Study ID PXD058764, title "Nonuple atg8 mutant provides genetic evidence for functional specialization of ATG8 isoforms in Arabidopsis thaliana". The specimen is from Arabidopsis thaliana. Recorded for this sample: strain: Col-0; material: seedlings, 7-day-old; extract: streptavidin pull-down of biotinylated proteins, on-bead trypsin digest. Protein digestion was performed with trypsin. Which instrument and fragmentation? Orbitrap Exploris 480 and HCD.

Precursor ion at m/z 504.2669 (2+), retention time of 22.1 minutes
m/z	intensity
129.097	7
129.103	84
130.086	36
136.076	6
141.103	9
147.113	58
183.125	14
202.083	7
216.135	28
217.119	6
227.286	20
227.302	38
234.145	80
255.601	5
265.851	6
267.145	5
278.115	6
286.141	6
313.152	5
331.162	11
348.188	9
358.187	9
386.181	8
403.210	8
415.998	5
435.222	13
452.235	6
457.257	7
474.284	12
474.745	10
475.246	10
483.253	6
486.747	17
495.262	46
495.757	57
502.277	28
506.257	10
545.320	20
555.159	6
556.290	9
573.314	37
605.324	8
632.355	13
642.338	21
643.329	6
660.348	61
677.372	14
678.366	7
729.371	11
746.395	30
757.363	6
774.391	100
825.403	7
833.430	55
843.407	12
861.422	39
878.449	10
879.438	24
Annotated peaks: y(1)-H2O at 129.10, y(1)-NH3 at 130.09, imm. Y at 136.08, y(1) at 147.11, b(1) at 183.13, internal SN at 202.08, y(2)-H2O at 216.14, y(2)-NH3 at 217.12, y(2) at 234.15, y(3)-NH3 at 331.16, y(3) at 348.19, b(3)-NH3 at 386.18, b(3) at 403.21, y(4) at 435.22, a(4) at 474.28, precursor-H2O^2 at 495.26, precursor-NH3^2 at 495.76, b(4) at 502.28, y(5) at 506.26, a(5) at 545.32, b(5)-NH3 at 556.29, b(5) at 573.31, y(6) at 605.32, a(6) at 632.36, b(6)-H2O at 642.34, b(6)-NH3 at 643.33, b(6) at 660.35, a(7) at 746.40, b(7)-NH3 at 757.36, b(7) at 774.39, y(8) at 825.40, a(8) at 833.43, b(8)-H2O at 843.41, b(8) at 861.42
Hits:
* [Delta:H(2)C(2)]-RGYVASNSK, probability 90%
PTMs: an acetaldehyde adduct on the N-terminus | Calculated mass: 1006.5196 Da | Cleavages seen: 7 of 8 | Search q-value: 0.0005 | Measured neutral mass: 1006.519 Da | Stretches of unproven order: G2-Y3